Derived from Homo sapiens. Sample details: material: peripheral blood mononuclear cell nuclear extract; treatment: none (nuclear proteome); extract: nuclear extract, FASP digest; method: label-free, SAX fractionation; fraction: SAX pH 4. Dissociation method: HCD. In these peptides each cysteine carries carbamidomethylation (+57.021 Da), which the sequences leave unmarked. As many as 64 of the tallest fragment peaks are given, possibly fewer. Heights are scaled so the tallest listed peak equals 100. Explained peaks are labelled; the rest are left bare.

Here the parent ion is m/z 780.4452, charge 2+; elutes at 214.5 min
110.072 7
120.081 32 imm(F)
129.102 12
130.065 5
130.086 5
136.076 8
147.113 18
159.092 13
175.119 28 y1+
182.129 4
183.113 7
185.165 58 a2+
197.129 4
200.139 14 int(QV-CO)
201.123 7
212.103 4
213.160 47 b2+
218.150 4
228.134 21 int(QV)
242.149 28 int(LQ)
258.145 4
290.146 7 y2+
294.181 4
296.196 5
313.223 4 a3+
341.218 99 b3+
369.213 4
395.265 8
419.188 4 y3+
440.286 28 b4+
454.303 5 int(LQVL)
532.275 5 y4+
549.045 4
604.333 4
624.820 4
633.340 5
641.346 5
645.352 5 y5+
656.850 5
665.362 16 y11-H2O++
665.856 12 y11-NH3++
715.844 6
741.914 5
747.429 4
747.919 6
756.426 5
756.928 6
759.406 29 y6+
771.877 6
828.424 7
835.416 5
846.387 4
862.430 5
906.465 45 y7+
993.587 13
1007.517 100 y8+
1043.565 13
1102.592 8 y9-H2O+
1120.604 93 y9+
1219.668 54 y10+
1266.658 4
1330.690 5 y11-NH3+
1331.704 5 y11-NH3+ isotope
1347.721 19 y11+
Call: VLQVLTFNLLEDR [0.99]
Mods: none
Calculated monoisotopic mass: 1558.8719 Da
Mass error: +2.5 ppm
Intensity explained: 76%
Bonds covered: 11 of 12
From protein: Engulfment and cell motility protein 1 (ELMO1, Q92556)
Location: 296-308
Organism: Homo sapiens
Observed mass: 1558.876 Da
Order taken from the database: V1-L2